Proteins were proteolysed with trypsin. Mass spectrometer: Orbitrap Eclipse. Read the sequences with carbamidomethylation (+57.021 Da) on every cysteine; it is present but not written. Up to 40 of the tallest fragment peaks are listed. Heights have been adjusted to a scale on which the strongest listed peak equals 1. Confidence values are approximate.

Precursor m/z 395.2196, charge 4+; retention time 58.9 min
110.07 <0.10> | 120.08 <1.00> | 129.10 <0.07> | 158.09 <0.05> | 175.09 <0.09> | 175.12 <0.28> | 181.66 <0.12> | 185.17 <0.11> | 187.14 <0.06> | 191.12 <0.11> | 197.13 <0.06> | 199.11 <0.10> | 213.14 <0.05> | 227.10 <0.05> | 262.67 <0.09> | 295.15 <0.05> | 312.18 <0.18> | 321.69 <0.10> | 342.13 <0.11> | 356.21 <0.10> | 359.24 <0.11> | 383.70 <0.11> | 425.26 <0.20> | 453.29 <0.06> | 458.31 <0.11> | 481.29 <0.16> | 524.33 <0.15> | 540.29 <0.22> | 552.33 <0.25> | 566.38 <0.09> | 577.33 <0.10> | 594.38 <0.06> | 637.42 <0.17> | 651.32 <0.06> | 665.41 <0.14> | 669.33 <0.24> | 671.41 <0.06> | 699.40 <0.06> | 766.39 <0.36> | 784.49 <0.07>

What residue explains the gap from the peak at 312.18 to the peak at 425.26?
The separation is 113.08, consistent with leucine or isoleucine (L/I) at residue mass 113.08.

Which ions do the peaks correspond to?
175.12: y1 +R | 312.18: y2 +H | 425.26: y3 +I | 213.14: y3^2+ | 540.29: y4 +D | 669.33: y5 +E | 766.39: y6 +P | 383.70: y6^2+ | 699.40: b6 | 158.09: y1-NH3 | 295.15: y2-NH3 | 651.32: y5-H2O | 191.12: a2 | 197.13: int(PV) | 199.11: int(PE-CO) | 227.10: int(PE) | 342.13: int(PED) | 356.21: int(AQR) | 481.29: int(QRPV) | 110.07: immonium H | 120.08: immonium F

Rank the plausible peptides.
- FAQRPVLPEDIHR | high

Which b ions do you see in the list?
b6.